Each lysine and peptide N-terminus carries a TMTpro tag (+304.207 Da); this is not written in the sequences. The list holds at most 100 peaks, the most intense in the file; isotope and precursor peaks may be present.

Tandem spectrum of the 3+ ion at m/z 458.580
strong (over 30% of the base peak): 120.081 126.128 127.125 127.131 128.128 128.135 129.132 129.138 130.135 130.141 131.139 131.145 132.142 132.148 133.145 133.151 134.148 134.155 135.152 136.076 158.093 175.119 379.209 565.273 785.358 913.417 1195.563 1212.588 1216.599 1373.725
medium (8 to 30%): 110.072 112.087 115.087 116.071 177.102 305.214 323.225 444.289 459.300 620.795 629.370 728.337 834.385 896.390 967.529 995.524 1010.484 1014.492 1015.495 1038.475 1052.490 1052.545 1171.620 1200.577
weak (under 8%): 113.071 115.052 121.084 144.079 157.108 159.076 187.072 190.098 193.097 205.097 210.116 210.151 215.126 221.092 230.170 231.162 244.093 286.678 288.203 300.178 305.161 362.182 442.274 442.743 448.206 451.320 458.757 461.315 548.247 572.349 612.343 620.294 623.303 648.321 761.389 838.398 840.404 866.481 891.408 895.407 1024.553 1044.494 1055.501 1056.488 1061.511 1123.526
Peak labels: 175.12 y1+ | 379.21 y3+ | 565.27 y5+ | 728.34 y6+ | 785.36 y7+ | 913.42 y8+ | 461.32 b1+ | 231.16 b1++ | 866.48 b5+ | 995.52 b6+ | 1052.55 b7+ | 157.11 y1-H2O+ | 158.09 y1-NH3+ | 305.16 y2-NH3+ | 362.18 y3-NH3+ | 548.25 y5-NH3+ | 895.41 y8-H2O+ | 896.39 y8-NH3+ | 448.21 y8-H2O++ | 572.35 b2-NH3+ | 286.68 b2-NH3++ | 629.37 b3-NH3+ | 967.53 a6+ | 1024.55 a7+ | 1373.73 parent+ | 159.08 GE-CO internal | 177.10 GF-CO internal | 187.07 GE internal | 193.10 GY-CO internal | 205.10 GF internal | 221.09 GY internal | 244.09 GEG internal | 112.09 imm R-NH3 | 120.08 imm F | 136.08 imm Y | 305.21 whole tag | 126.13 tag reporter | 127.13 tag reporter | 127.13 tag reporter | 128.13 tag reporter | 128.14 tag reporter | 129.13 tag reporter | 129.14 tag reporter | 130.14 tag reporter | 130.14 tag reporter | 131.14 tag reporter | 131.15 tag reporter | 132.14 tag reporter | 132.15 tag reporter | 133.15 tag reporter | 133.15 tag reporter | 134.15 tag reporter | 134.16 tag reporter | 135.15 tag reporter | 121.08 imm F 13C
Match: RQGYGEGFR
Match probability: 99%
Theoretical neutral mass: 1372.7172 Da
Explained intensity: 75%

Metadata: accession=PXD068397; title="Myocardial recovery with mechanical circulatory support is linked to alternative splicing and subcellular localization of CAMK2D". Sample origin: Homo sapiens. Digestion protease: trypsin. Measurements were performed with Q Exactive HF-X as the instrument. The peak lists were processed by MaxQuant, which moves fragments of known charge to their 1+ m/z.